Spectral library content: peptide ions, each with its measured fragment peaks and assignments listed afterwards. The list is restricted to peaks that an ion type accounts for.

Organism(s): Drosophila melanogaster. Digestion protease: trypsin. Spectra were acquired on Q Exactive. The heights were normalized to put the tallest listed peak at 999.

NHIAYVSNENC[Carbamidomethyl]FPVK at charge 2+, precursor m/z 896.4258
1791.843:453 [prec]
1541.750:149 [y13 M+1]
1540.735:129 [y13]
1427.656:595 [y12]
1410.639:24 [y12-NH3]
1356.635:255 [y11]
1193.563:153 [y10]
1094.491:348 [y9]
1007.445:46 [y8]
893.417:24 [y7]
764.370:49 [y6]
698.358:105 [b6]
681.340:24 [b6-NH3]
650.334:19 [y5]
599.293:131 [b5]
582.266:28 [b5-NH3]
490.301:29 [y4]
436.229:247 [b4]
419.203:70 [b4-NH3]
365.192:538 [b3]
348.167:88 [b3-NH3]
347.182:66 [b3-H2O]
343.233:209 [y3]
252.108:999 [b2]
251.149:16 [int(HI)]
235.082:370 [b2-NH3]
224.114:50 [a2]
223.156:18 [int(HI-CO)]
147.113:44 [y1]
136.075:12 [Imm-Y]
129.103:18 [y1-H2O]
120.081:16 [Imm-F]
110.070:85 [Imm-H]
Chance of being right: 99%

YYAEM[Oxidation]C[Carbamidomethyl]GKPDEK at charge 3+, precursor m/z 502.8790
980.417:55 [y8]
833.374:47 [y7]
673.358:36 [y6]
616.329:20 [y5]
590.746:23 [y10^2+]
558.755:15 [y10-CH4SO^2+]
546.727:17 [y9-NH3^2+]
488.232:174 [y4]
346.154:36 [int(C[Carbamidomethyl]GK)]
299.139:307 [a2]
276.153:153 [y2]
258.144:144 [y2-H2O]
213.085:15 [int(PD)]
201.087:47 [int(AE)]
185.092:18 [int(PD-CO)]
173.092:54 [int(AE-CO)]
147.112:100 [y1]
136.076:999 [Imm-Y]
133.043:17 [Imm-C(cam)]
130.086:60 [y1-NH3]
129.102:168 [y1-H2O]
102.056:14 [Imm-E]
Chance of being right: 99%

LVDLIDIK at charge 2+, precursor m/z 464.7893
815.478:79 [y7]
716.417:639 [y6]
601.391:99 [y5]
488.309:118 [y4]
457.228:424 [int(DLID)]
375.222:208 [y3]
342.203:159 [int(DLI)]
328.187:148 [b3]
260.197:364 [y2]
242.185:30 [y2-H2O]
229.118:300 [int(DL)]
227.175:17 [int(LI)]
215.102:12 [int(VD)]
213.159:173 [b2]
201.123:222 [int(DL-CO)]
185.164:999 [a2]
147.112:197 [y1]
130.087:79 [y1-NH3]
129.102:166 [y1-H2O]
Chance of being right: 99%

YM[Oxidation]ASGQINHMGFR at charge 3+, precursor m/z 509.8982
1059.517:85 [y9]
874.427:145 [y7]
761.354:332 [y6]
647.308:170 [y5]
609.302:194 [y11^2+]
600.778:78 [y11-NH3^2+]
573.777:150 [y10^2+]
565.263:59 [y10-NH3^2+]
530.258:61 [y9^2+]
379.209:204 [y3]
247.108:133 [b2-CH4SO]
175.119:326 [y1]
136.076:999 [Imm-Y]
120.081:879 [Imm-F]
110.072:200 [Imm-H]
101.070:125 [Imm-Q]
Chance of being right: 99%